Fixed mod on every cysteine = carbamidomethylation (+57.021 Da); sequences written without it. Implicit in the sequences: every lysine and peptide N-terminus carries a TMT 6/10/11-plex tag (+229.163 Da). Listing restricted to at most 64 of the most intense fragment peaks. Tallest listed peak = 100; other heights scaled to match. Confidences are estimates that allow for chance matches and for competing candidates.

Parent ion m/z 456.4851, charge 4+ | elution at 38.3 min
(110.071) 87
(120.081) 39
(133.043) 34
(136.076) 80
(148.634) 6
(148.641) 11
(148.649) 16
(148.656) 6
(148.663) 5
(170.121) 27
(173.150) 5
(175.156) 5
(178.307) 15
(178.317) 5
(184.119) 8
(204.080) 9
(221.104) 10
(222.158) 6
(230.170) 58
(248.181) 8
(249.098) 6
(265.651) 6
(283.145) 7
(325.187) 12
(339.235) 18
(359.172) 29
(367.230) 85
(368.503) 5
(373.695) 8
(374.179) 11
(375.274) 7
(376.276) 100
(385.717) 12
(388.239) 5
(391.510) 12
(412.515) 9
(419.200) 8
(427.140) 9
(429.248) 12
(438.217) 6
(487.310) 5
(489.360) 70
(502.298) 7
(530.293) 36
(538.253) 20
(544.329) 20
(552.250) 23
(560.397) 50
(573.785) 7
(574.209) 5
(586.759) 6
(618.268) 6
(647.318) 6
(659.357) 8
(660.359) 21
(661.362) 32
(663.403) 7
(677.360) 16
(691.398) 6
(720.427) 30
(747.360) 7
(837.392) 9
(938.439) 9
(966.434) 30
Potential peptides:
- HYFCEHCALK, probability 0.99
Modifications: only the fixed ones; Explained intensity: 69%; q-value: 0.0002; Stretches of unproven order: none
Annotation:
mz,ion
376.276,y1
110.071,immonium H
367.230,b1
136.076,immonium Y
489.360,y2
230.170,cleaved tag
560.397,y3
120.081,immonium F
530.293,b2
133.043,immonium C(cam)
720.427,y4
966.434,b5
552.250,b6^2+
339.235,a1
677.360,b3
429.248,y5^2+
938.439,a5
837.392,b4
427.140,internal CEH
184.119,b1^2+
419.200,b4^2+
659.357,b3-H2O
502.298,a2
573.785,y7^2+
647.318,y8^2+
265.651,b2^2+
574.209,internal FCEH
368.503,b6^3+

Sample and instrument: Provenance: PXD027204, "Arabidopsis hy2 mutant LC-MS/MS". The analysed material came from Arabidopsis thaliana. Sample conditions: strain: Col-4; material: seedlings; genotype: wild type; medium: half-strength Murashige and Skoog, 1% sucrose, agar; fraction: 5. Digestion: trypsin. The spectra come from Orbitrap Fusion Lumos, and fragmentation was by HCD.